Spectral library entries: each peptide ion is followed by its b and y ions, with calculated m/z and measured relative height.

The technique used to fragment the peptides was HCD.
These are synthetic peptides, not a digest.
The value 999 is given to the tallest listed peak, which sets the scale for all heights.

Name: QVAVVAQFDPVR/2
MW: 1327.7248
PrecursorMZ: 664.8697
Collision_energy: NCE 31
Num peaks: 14
175.12 90 y1
228.13 300 b2
299.17 350 b3
371.24 949 y3
398.24 150 b4
486.27 90 y4
497.31 30 b5
633.34 220 y5
761.39 290 y6
832.43 999 y7
931.50 989 y8
1030.57 380 y9
1101.61 989 y10
1200.67 40 y11

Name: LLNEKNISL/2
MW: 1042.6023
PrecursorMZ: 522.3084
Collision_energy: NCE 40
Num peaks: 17
132.10 909 y1
219.13 999 y2
227.18 719 b2
332.22 20 y3
341.22 300 b3
356.70 10 b6++
409.22 20 y7++
446.26 20 y4
470.26 170 b4
574.36 270 y5
598.36 120 b5
703.40 70 y6
712.40 599 b6
817.44 130 y7
825.48 70 b7
912.51 10 b8
930.53 30 y8

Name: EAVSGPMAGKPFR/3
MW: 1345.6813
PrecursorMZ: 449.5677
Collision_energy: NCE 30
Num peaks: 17
175.12 70 y1
201.09 110 b2
338.20 40 y6++
403.72 50 y7++
419.24 210 y3
452.25 450 y8++
480.76 480 y9++
524.27 999 y10++
547.34 50 y4
573.81 130 y11++
604.36 410 y5
609.33 10 y12++
675.39 380 y6
806.43 160 y7
903.49 40 y8
960.51 30 y9
1047.54 40 y10

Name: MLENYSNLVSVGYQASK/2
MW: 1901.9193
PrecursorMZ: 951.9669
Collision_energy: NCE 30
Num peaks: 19
147.11 50 y1
234.14 140 y2
245.13 330 b2
305.18 220 y3
374.17 150 b3
433.24 180 y4
488.22 100 b4
596.30 140 y5
651.28 120 b5
653.33 719 y6
752.39 250 y7
839.43 999 y8
938.49 500 y9
965.44 90 b8
1051.58 140 y10
1165.62 160 y11
1252.65 340 y12
1415.72 110 y13
1529.76 50 y14

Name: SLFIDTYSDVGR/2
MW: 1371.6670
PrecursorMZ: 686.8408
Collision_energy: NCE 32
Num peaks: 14
175.12 60 y1
201.12 579 b2
232.14 70 y2
331.21 310 y3
348.19 440 b3
446.24 60 y4
461.28 20 b4
533.27 200 y5
677.35 10 b6
696.33 240 y6
797.38 420 y7
912.41 999 y8
1025.49 420 y9
1172.56 230 y10

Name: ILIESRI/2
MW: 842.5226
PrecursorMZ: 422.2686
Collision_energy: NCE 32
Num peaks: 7
132.10 10 y1
227.18 180 b2
309.18 20 y5++
375.24 260 y3
504.28 629 y4
617.36 999 y5
730.45 230 y6

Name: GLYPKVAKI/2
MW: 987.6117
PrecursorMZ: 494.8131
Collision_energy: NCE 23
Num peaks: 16
132.10 170 y1
171.11 170 b2
260.20 70 y2
328.23 90 y6++
331.23 40 y3
334.18 280 b3
409.76 549 y7++
429.27 80 b8++
430.30 20 y4
466.30 30 y8++
558.40 50 y5
559.32 20 b5
655.45 999 y6
658.39 80 b6
729.43 130 b7
818.51 260 y7

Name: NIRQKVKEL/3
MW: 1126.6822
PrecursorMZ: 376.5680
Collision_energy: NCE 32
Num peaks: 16
132.10 689 y1
228.13 50 b2
261.14 60 y2
370.23 140 b6++
384.24 270 b3
389.24 509 y3
434.28 200 b7++
450.78 999 y7++
488.31 210 y4
498.80 190 b8++
507.33 519 y8++
616.40 90 y5
640.39 500 b5
739.46 390 b6
867.55 30 b7
900.56 40 y7

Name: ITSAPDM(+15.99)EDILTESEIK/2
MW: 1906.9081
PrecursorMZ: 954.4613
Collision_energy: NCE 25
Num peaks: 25
147.11 20 y1
215.14 80 b2
260.20 30 y2
302.17 40 b3
373.21 70 b4
389.24 10 y3
476.27 50 y4
605.31 40 y5
706.36 90 y6
768.36 999 y13++
803.88 250 y14++
819.45 80 y7
847.40 140 y15++
897.92 60 y16++
932.53 40 y8
976.39 10 b9
1047.56 40 y9
1089.48 20 b10
1176.60 30 y10
1202.56 10 b11
1323.63 20 y11
1438.66 30 y12
1535.71 350 y13
1606.75 20 y14
1693.78 30 y15

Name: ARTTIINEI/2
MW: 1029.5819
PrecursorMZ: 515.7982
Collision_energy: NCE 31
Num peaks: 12
132.10 240 y1
261.14 50 y2
328.71 20 b6++
329.19 10 b3
375.19 50 y3
385.73 10 b7++
430.24 130 b4
450.25 100 b8++
543.32 999 b5
656.41 799 b6
770.45 769 b7
899.49 450 b8

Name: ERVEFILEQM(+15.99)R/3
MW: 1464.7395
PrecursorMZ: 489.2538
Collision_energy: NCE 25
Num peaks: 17
175.12 30 y1
290.13 30 y4++
322.15 60 y2
331.17 30 b5++
346.67 270 y5++
387.71 80 b6++
403.22 50 y6++
444.25 50 b7++
450.21 300 y3
508.77 20 b8++
514.26 170 b4
579.26 829 y4
661.33 999 b5
692.34 719 y5
774.41 869 b6
805.42 40 y6
887.50 150 b7

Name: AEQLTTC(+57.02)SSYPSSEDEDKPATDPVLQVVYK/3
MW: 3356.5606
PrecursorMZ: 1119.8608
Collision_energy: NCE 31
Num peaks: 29
147.11 100 y1
201.09 380 b2
310.18 320 y2
329.15 999 b3
409.24 220 y3
442.23 220 b4
508.31 190 y4
543.28 130 b5
636.37 140 y5
644.33 20 b6
665.37 30 y12++
729.42 30 y13++
749.46 120 y6
804.36 20 b7
908.97 20 y16++
945.58 589 y8
1060.60 50 y9
1063.45 20 b19++
1109.05 310 y20++
1141.48 20 b10
1161.65 40 y10
1190.58 60 y21++
1232.69 40 y11
1234.10 50 y22++
1255.53 20 b23++
1277.61 50 y23++
1329.74 390 y12
1357.63 30 y24++
1457.84 70 y13

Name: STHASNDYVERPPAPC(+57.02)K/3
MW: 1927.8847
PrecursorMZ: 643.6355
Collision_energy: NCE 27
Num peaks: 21
147.11 366 y1
189.09 73 b2
307.14 146 y2
326.15 463 b3
397.18 292 b4
404.20 658 y3
413.22 73 y7++
572.29 73 y5
608.81 292 y10++
630.78 244 b11++
669.34 292 y6
713.28 171 b7
723.35 146 y12++
763.36 756 b14++
766.86 731 y13++
802.38 999 y14++
870.91 341 y15++
876.35 146 b8
891.90 171 b16++
954.48 171 y8
1053.55 171 y9

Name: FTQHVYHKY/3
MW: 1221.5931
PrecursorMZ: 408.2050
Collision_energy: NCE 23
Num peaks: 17
182.08 30 y1
249.12 90 b2
257.62 20 b4++
307.16 10 b5++
310.18 60 y2
355.19 40 y5++
423.72 60 y6++
447.24 40 y3
457.22 20 b7++
487.75 230 y7++
514.24 40 b4
521.27 80 b8++
538.27 999 y8++
610.30 80 y4
613.31 10 b5
709.37 40 y5
846.43 60 y6